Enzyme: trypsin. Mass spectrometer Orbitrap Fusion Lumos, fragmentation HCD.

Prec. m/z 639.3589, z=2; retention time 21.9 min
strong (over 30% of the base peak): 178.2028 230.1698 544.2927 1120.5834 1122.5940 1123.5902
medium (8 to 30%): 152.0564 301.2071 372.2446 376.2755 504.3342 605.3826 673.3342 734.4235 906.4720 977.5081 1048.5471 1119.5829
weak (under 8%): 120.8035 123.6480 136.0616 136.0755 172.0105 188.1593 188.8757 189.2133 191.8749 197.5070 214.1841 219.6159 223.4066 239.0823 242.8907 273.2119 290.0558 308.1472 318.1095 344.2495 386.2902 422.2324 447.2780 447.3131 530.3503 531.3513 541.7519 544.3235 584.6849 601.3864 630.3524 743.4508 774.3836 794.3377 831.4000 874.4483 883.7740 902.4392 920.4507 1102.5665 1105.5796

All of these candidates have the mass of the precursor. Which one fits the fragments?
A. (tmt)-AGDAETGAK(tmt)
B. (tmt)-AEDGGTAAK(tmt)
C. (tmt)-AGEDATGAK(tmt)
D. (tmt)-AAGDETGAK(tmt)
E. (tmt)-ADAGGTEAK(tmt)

Answer: D
Series b and y, matched ions: 12 for A, 6 for B, 10 for C, 14 for D and 8 for E.

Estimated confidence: high, 99%
Fragment assignments: y1 = 376.2755, y2 = 447.3131, y3 = 504.3342, y4 = 605.3826, y5 = 734.4235, y7 = 906.4720, y8 = 977.5081, b1 = 301.2071, b2 = 372.2446, b4 = 544.2927, b5 = 673.3342, b6 = 774.3836, b7 = 831.4000, b8 = 902.4392, a1 = 273.2119, a2 = 344.2495, a8 = 874.4483, p-H2O++ = 630.3524, cleaved tag = 230.1698